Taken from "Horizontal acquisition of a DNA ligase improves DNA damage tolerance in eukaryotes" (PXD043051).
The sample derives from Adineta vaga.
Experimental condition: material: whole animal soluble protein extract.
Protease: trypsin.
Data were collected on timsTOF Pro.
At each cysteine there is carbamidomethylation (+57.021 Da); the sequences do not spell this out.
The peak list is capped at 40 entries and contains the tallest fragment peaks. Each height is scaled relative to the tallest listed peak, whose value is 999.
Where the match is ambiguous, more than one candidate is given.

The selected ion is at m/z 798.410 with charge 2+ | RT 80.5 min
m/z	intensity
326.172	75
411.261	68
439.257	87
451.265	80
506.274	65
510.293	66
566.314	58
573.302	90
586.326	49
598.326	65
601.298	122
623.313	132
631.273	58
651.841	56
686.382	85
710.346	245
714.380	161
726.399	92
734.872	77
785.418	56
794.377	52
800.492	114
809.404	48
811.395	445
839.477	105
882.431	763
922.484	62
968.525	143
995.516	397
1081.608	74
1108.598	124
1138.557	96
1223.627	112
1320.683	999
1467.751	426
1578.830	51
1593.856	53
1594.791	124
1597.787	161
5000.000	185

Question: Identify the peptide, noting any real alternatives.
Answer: {"GAFPDLLATSGDYLR": "firm"}

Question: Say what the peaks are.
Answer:
- 451.265: y3
- 623.313: y5
- 710.346: y6
- 811.395: y7
- 882.431: y8
- 995.516: y9
- 1108.598: y10
- 1223.627: y11
- 1320.683: y12
- 1467.751: y13
- 601.298: b6
- 714.380: b7
- 785.418: b8
- 651.841: y12-H2O++
- 573.302: a6
- 686.382: a7
- 326.172: internal PDL
- 439.257: internal PDLL
- 510.293: internal PDLLA

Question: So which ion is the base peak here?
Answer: The peak at m/z 1320.683 is the ion y12, which here means the last 12 residues (PDLLATSGDYLR), charge 1+.